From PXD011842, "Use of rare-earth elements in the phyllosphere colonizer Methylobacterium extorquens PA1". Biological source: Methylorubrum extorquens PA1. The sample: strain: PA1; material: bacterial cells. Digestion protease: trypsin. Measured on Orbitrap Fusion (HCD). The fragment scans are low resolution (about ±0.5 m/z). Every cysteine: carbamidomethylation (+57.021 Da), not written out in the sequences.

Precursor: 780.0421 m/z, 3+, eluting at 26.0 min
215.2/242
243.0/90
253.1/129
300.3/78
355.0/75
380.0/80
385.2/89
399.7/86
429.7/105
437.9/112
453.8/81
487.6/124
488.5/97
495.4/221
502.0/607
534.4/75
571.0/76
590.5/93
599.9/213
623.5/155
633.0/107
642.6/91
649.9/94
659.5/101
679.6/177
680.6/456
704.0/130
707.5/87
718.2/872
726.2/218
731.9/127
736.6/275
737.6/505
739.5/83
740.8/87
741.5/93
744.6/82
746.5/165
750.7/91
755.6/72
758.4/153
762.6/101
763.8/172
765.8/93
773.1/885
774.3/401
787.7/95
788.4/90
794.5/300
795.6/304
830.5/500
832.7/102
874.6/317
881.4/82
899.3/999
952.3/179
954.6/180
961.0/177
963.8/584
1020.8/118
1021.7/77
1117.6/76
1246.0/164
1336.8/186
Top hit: GEILEHDPMAQDKKAQEEGGR [0.99]
PTMs: none; Molecular formula: C96H156N30O36S; Intensity explained: 56%; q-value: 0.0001; Protein's organism: Methylorubrum extorquens
Interpreted peaks: 300.3 b3, 437.9 y8 2+, 502.0 y9 2+, 599.9 y16 3+, 623.5 y11 2+, 679.6 b6, 680.6 y18 3+, 718.2 y19 3+, 746.5 y7, 773.1 y14 2+, 794.5 b7, 830.5 y15 2+, 832.7 b15 2+, 874.6 y8, 899.3 y16 2+, 952.3 b17-H2O 2+, 954.6 y17-H2O 2+, 961.0 b17 2+, 963.8 y17 2+, 1117.6 y10, 1336.8 b12